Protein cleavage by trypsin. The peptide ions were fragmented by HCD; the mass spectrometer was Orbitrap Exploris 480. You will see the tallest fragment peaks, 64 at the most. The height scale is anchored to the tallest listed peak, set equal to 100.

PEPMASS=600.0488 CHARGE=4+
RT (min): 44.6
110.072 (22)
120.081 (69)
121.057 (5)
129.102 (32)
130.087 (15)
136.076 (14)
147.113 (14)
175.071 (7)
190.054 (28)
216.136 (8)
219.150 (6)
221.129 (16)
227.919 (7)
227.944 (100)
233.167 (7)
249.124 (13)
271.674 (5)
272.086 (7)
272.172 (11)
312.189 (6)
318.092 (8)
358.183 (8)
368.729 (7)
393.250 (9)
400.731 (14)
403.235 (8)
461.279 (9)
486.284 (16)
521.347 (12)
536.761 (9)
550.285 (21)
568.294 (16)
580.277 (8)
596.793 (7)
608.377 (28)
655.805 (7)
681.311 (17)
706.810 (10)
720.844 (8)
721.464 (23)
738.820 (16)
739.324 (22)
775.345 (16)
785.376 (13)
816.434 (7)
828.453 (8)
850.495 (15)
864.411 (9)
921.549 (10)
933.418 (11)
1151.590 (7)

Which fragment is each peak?
147.113 (y1 +K) | 393.250 (y3 +FV) | 521.347 (y4 +K) | 608.377 (y5 +S) | 721.464 (y6 +L) | 850.495 (y7 +E) | 921.549 (y8 +A) | 461.279 (y8++) | 1151.590 (y10 +DD) | 720.844 (y13++ +DSS) | 785.376 (y14++ +E) | 190.054 (b1 +[+42.0106]-M[+15.9949]) | 568.294 (b4 +IKH) | 358.183 (b5++ +F) | 828.453 (b6 +L) | 536.761 (b8++ +ED) | 580.277 (b9++ +S) | 681.311 (b11++ +SD) | 738.820 (b12++ +D) | 129.102 (y1-H2O) | 130.087 (y1-NH3) | 550.285 (b4-H2O) | 403.235 (a3) | 175.071 (internal SS) | 216.136 (internal SK) | 318.092 (internal SDD) | 110.072 (imm(H)) | 120.081 (imm(F)) | 739.324 (b12++ M+1)

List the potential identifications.
[+42.0106]-M[+15.9949]IKHFLEDSSDDAELSKFVK, probability 0.99

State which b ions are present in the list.
b1, b4, b5, b6, b8, b9, b11 and b12.